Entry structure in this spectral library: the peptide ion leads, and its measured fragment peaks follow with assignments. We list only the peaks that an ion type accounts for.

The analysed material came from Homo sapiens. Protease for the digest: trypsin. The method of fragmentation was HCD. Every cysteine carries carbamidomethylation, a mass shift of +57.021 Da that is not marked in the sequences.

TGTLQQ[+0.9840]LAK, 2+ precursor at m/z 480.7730
129.103 46 y1-H2O
130.086 41 y1-NH3
131.082 40 a2
147.113 61 y1
159.077 62 b2
218.150 52 y2
242.115 34 b3-H2O
260.124 31 b3
331.234 50 y3
371.193 36 LQQ[+0.9840] internal
460.277 52 y4
571.312 72 y5-NH3
588.336 100 y5
701.420 95 y6
802.466 39 y7
859.487 27 y8
Confidence: 98%

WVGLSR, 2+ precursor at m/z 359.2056
158.093 5 y1-NH3
159.092 28 imm W
175.119 16 y1
245.125 12 y2-NH3
258.161 34 a2
262.151 7 y2
286.155 3 b2
375.235 11 y3
414.246 5 y4-H2O
415.230 6 y4-NH3
432.257 100 y4
514.304 2 y5-NH3
531.326 49 y5
Confidence: 99%

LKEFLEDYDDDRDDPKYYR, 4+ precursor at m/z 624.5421
175.120 29 y1
226.156 14 PK internal
242.187 14 b2
249.125 23 EF-CO internal
277.119 12 EF internal
315.177 12 y4++
338.183 20 y2
363.702 82 y5++
371.231 12 b3
387.163 8 DDR internal
501.248 100 y3
614.296 13 y9++
629.345 77 y4
671.808 17 y10++
726.395 70 y5
810.856 17 y12++
868.362 16 y13++
932.888 18 y14++
989.429 14 y15++
Confidence: 99%